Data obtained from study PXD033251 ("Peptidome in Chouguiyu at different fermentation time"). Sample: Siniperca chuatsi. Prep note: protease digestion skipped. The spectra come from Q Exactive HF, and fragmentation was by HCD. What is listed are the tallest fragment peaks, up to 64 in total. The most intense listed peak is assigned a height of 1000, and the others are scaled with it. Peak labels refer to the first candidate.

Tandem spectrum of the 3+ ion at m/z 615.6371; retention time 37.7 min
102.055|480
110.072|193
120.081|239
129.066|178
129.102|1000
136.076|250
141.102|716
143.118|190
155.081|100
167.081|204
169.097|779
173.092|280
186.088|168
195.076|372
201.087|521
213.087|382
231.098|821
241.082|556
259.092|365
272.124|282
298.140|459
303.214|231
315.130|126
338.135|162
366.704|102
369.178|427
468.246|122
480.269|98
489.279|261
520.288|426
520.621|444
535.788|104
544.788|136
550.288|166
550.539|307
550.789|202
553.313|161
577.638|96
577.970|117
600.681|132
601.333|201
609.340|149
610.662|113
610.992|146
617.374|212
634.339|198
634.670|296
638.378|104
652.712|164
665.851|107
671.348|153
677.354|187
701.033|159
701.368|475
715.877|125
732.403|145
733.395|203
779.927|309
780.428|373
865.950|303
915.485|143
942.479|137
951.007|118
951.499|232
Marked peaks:
a(1)+ 102.055
a(2)+ 231.098
b(2)-H2O+ 241.082
b(2)+ 259.092
y(9)++ 480.269
y(10)-H2O++ 535.788
y(10)++ 544.788
y(11)++ 601.333
y(12)++ 665.851
y(13)++ 701.368
Plausible peptides:
  EEGQAELEGAQKEARSL (0.90)
Molecular formula: C75H125N23O31
Calculated monoisotopic mass: 1843.8912 Da
Mass error: -0.9 ppm
Cleavages seen: 6 of 16
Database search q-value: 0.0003
Neutral mass: 1843.889 Da
Stretches of unproven order: G3-Q4, G9-L17